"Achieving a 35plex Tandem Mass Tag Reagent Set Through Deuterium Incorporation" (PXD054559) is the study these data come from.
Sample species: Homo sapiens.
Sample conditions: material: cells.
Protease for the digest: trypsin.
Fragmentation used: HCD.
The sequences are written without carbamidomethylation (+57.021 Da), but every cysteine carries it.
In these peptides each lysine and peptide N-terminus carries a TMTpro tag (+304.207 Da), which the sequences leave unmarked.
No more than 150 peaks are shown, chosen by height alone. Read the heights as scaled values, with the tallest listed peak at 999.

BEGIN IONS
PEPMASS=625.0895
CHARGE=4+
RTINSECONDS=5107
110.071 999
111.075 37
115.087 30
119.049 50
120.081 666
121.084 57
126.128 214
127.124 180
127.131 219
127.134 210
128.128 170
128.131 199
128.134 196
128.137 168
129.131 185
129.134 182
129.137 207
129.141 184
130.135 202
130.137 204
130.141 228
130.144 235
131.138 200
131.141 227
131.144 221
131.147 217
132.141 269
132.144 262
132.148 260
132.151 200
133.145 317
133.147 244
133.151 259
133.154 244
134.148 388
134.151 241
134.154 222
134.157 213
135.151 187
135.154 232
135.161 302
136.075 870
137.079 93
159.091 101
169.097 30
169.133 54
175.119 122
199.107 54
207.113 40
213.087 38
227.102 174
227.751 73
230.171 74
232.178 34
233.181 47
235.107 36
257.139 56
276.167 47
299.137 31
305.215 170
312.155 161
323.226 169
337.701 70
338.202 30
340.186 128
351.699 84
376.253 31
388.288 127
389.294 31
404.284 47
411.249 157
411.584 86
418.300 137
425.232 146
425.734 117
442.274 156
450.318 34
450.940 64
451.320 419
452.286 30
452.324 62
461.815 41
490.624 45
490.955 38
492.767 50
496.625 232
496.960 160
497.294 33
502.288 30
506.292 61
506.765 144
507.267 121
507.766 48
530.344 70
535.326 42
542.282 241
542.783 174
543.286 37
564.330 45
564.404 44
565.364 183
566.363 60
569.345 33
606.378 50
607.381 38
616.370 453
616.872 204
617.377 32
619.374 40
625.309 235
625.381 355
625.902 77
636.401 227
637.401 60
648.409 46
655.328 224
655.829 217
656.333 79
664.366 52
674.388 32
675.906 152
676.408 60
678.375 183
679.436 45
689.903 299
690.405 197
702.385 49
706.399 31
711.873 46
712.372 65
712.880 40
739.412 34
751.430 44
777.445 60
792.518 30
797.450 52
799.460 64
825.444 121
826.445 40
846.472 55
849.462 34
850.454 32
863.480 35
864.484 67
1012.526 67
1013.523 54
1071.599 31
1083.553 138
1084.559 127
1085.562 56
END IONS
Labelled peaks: Imm-H (110.071), Imm-Y (136.075), Imm-F (120.081), y1 (451.320), reporter (134.148), reporter (133.145), reporter (135.161), reporter (132.141), reporter (132.144), reporter (132.148), reporter (133.151), reporter (133.147), reporter (133.154), b6^2 (542.282), reporter (134.151), reporter (130.144), reporter (135.154), reporter (130.141), reporter (131.141), y3 (636.401), b8^2 (655.328), reporter (134.154), reporter (131.144), reporter (127.131), b8^2 M+1 (655.829), reporter (131.147), reporter (126.128), reporter (134.157), reporter (127.134), reporter (129.137), reporter (130.137), reporter (130.135), reporter (132.151), reporter (131.138), reporter (128.131), reporter (128.134), reporter (135.151), reporter (129.131), reporter (129.141), y2 (565.364), reporter (129.134), reporter (127.124), b6^2 M+1 (542.783), int. PE (227.102), cleaved tag (305.215), reporter (128.128), reporter (128.137), b1 (442.274), b4^2 (425.232), b5^2 (506.765), b6 (1083.553), int. PEL (340.186), b6 M+1 (1084.559), b5^2 M+1 (507.267), b4^2 M+1 (425.734), Imm-Y M+1 (137.079), b3^2 (351.699), b8^2 M+2 (656.333), b5 (1012.526), b9^2 M+1 (712.372), y4 (799.460), y1 M+1 (452.324), y2 M+1 (566.363), y3 M+1 (637.401), Imm-F M+1 (121.084), b6 M+2 (1085.562), int. PE-CO (199.107), b5 M+1 (1013.523), b3 (702.385), b5^2 M+2 (507.766), b9^2 (711.873), int. YA-CO (207.113), y3-NH3 (619.374), b9^2 M+2 (712.880), b6^2 M+2 (543.286), Imm-H M+1 (111.075), int. YA (235.107), b4 (849.462), a3 (674.388), int. AP (169.097)
Possible peptides: {"HPYFYAPELLYYANK": 0.99}
Modified residues: only the fixed ones
Chemical formula: C110[13C]14H175N21[15N]4O29
Theoretical neutral mass: 2496.3339 Da
Intensity explained: 71%
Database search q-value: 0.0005
Protein: Albumin (ALB, P02769)
Position in protein: 169-183
Protein's organism: Bos taurus
Neutral mass: 2496.329 Da
Residues the ladder does not order: P2-Y3, P7-E8, L10-Y11